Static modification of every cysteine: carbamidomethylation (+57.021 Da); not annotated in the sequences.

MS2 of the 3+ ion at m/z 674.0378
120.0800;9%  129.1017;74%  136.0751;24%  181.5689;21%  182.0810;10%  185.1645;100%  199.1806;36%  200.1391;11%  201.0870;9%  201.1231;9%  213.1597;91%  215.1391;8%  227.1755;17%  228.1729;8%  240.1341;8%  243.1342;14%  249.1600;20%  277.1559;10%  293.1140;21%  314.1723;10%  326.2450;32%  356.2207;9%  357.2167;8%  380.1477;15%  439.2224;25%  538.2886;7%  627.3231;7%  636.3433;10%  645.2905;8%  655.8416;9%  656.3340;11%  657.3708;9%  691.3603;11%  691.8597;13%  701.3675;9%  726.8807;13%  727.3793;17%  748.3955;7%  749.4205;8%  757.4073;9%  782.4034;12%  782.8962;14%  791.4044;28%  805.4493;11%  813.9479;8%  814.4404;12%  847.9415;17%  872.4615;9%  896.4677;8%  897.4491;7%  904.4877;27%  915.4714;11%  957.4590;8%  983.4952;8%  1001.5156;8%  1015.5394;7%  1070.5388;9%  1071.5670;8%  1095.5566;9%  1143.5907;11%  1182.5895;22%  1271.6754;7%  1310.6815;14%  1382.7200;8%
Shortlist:
1) LVLIEAAKSGNEKEVKEY 99%
Modifications: none
Elemental formula: C90H150N22O30
Mass error: +1.4 ppm
Bond coverage: 11 of 17
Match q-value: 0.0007
Organism: Homo sapiens
Measured neutral mass: 2019.092 Da
Order taken from the database: L1-V2, G10-E14, K16-E17
Assignments: 136.0751 -> Y immonium, 182.0810 -> y1, 185.1645 -> a2, 201.0870 -> int. EA, 213.1597 -> b2, 228.1729 -> int. VK, 243.1342 -> int. IE, 293.1140 -> y2-H2O, 314.1723 -> int. IEA, 326.2450 -> b3, 356.2207 -> int. LIE, 357.2167 -> int. KEV, 439.2224 -> y3, 538.2886 -> y4, 655.8416 -> y11++, 691.3603 -> y12++, 691.8597 -> y12++ isotope, 726.8807 -> y13++, 727.3793 -> y13++ isotope, 782.4034 -> y14-H2O++, 782.8962 -> y14-NH3++, 791.4044 -> y14++, 847.9415 -> y15++, 904.4877 -> y16++, 1095.5566 -> y9, 1182.5895 -> y10, 1310.6815 -> y11

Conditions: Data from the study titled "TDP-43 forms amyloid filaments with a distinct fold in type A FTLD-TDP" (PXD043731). Taxonomy: Homo sapiens. The protease used was chymotrypsin. Data were collected with HCD fragmentation on Orbitrap Eclipse.